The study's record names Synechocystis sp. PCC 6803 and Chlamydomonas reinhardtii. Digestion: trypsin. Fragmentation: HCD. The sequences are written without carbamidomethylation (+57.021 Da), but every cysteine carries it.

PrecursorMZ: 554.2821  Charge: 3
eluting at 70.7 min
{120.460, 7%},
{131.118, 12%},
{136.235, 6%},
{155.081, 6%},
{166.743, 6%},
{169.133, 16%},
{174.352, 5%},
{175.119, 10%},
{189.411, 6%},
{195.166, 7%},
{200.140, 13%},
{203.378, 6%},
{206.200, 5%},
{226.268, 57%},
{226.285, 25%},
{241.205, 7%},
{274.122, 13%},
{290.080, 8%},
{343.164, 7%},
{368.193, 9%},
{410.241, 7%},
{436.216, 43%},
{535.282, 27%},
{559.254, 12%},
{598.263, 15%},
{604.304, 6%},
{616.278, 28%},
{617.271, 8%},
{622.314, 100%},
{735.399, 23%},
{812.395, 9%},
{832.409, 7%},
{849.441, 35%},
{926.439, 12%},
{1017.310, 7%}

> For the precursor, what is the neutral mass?
The calculation (m/z − 1.00728) × 3 returns 1659.824 Da.

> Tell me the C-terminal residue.
Arginine, written R.

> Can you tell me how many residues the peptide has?
Its length is 16 residues.

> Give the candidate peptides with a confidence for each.
LCEGVGPVNISVSSSR
Estimated probability: 99%

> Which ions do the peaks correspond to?
155.081 int. GP, 175.119 y1, 274.122 b2, 290.080 int. CE, 343.164 int. EGVG, 368.193 int. GPVN, 436.216 y4, 535.282 y5, 559.254 b5, 598.263 b6-H2O, 604.304 y6-H2O, 616.278 b6, 622.314 y6, 735.399 y7, 812.395 b8, 832.409 y8-NH3, 849.441 y8, 926.439 b9

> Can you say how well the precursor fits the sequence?
Theory gives m/z 554.2823; the error is then -0.3 ppm.

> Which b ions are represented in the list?
b2, b5, b6, b8 and b9.